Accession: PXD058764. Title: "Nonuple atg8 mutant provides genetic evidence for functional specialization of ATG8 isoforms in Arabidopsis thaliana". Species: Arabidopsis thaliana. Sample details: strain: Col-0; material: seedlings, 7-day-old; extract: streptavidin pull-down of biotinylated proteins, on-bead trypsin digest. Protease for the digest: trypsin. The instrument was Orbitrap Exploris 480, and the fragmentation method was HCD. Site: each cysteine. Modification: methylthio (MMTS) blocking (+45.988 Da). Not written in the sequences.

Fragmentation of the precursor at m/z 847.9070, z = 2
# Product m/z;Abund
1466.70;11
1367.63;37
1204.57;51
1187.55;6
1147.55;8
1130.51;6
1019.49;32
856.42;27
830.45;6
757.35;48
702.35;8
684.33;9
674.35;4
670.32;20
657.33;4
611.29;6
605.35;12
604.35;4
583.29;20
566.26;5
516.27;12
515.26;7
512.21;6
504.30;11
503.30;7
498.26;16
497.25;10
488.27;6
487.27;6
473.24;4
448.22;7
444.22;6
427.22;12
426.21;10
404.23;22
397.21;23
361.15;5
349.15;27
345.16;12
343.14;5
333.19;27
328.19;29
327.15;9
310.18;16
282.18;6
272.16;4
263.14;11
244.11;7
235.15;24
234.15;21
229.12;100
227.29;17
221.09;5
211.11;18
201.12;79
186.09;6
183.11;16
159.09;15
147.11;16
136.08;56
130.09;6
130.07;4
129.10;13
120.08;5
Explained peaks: 129.10 y1-H2O; 130.09 y1-NH3; 136.08 imm. Y; 147.11 y1; 159.09 imm. W; 186.09 int. GQ; 201.12 a2; 211.11 b2-H2O; 221.09 int. YG; 229.12 b2; 234.15 y2; 235.15 int. VY-CO; 263.14 int. VY; 310.18 b3-H2O; 328.19 b3; 343.14 int. SSW-H2O; 349.15 int. YGQ; 361.15 int. SSW; 397.21 y3; 448.22 int. VYGQ; 473.24 b4-H2O; 512.21 int. YGQY; 566.26 y4-NH3; 583.29 y4; 670.32 y5; 757.35 y6; 856.42 y7; 1019.49 y8; 1130.51 y9-NH3; 1147.55 y9; 1187.55 y10-NH3; 1204.57 y10; 1367.63 y11; 1466.70 y12
Candidate: EVVYGQYVSSWYSK - 99%
Mods: none
Formula: C80H111N17O24
Calculated monoisotopic mass: 1693.7988 Da
Bonds covered: 12 of 13
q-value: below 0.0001
Precursor neutral mass: 1693.799 Da
Residues whose order the peaks leave open: E1-V2